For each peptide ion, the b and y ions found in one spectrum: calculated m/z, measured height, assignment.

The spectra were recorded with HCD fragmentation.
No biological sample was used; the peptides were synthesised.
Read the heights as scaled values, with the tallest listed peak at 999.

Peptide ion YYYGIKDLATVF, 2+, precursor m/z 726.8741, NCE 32
x:166.086; relInt:999; ion:y1
x:265.155; relInt:559; ion:y2
x:327.134; relInt:880; ion:b2
x:452.216; relInt:50; ion:b7²⁺
x:490.197; relInt:128; ion:b3
x:547.219; relInt:317; ion:b4
x:594.800; relInt:52; ion:b10²⁺
x:660.303; relInt:234; ion:b5
x:788.398; relInt:82; ion:b6
x:793.445; relInt:109; ion:y7
x:903.425; relInt:325; ion:b7
x:963.551; relInt:79; ion:y9
x:1016.509; relInt:297; ion:b8
x:1087.546; relInt:343; ion:b9
x:1126.614; relInt:100; ion:y10
x:1188.594; relInt:288; ion:b10

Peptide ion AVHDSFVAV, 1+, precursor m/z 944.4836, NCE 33
x:308.172; relInt:647; ion:b3
x:423.199; relInt:618; ion:b4
x:510.231; relInt:670; ion:b5
x:657.299; relInt:999; ion:b6
x:756.367; relInt:569; ion:b7
x:774.378; relInt:154; ion:y7
x:827.405; relInt:257; ion:b8

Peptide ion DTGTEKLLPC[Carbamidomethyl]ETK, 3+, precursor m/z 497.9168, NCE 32
x:147.113; relInt:99; ion:y1
x:217.082; relInt:160; ion:b2
x:248.160; relInt:137; ion:y2
x:317.647; relInt:226; ion:y5²⁺
x:374.189; relInt:17; ion:y6²⁺
x:375.151; relInt:21; ion:b4
x:377.203; relInt:56; ion:y3
x:504.194; relInt:47; ion:b5
x:537.234; relInt:136; ion:y4
x:559.300; relInt:12; ion:y9²⁺
x:632.289; relInt:68; ion:b6
x:634.286; relInt:999; ion:y5
x:638.334; relInt:281; ion:y11²⁺
x:688.858; relInt:14; ion:y12²⁺
x:745.373; relInt:279; ion:b7
x:747.371; relInt:189; ion:y6
x:858.457; relInt:38; ion:b8
x:988.550; relInt:47; ion:y8

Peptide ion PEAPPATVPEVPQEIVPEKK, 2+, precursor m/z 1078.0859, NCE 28
x:147.113; relInt:4; ion:y1
x:227.103; relInt:22; ion:b2
x:275.208; relInt:32; ion:y2
x:298.140; relInt:45; ion:b3
x:395.193; relInt:24; ion:b4
x:501.303; relInt:250; ion:y4
x:563.282; relInt:66; ion:b6
x:600.372; relInt:38; ion:y5
x:664.330; relInt:76; ion:b7
x:713.456; relInt:15; ion:y6
x:763.398; relInt:280; ion:b8
x:880.993; relInt:14; ion:y16²⁺
x:929.520; relInt:999; ion:y17²⁺
x:965.038; relInt:174; ion:y18²⁺
x:989.494; relInt:15; ion:b10
x:1067.609; relInt:119; ion:y9
x:1088.562; relInt:70; ion:b11
x:1166.678; relInt:21; ion:y10
x:1392.773; relInt:406; ion:y12
x:1491.842; relInt:58; ion:y13
x:1555.800; relInt:6; ion:b15
x:1592.889; relInt:38; ion:y14
x:1654.869; relInt:39; ion:b16
x:1760.979; relInt:21; ion:y16

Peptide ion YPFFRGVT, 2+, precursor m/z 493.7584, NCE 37
x:120.066; relInt:120; ion:y1
x:261.123; relInt:44; ion:b2
x:363.700; relInt:8; ion:y6²⁺
x:412.227; relInt:215; ion:y7²⁺
x:432.257; relInt:67; ion:y4
x:579.325; relInt:507; ion:y5
x:726.393; relInt:999; ion:y6
x:823.446; relInt:409; ion:y7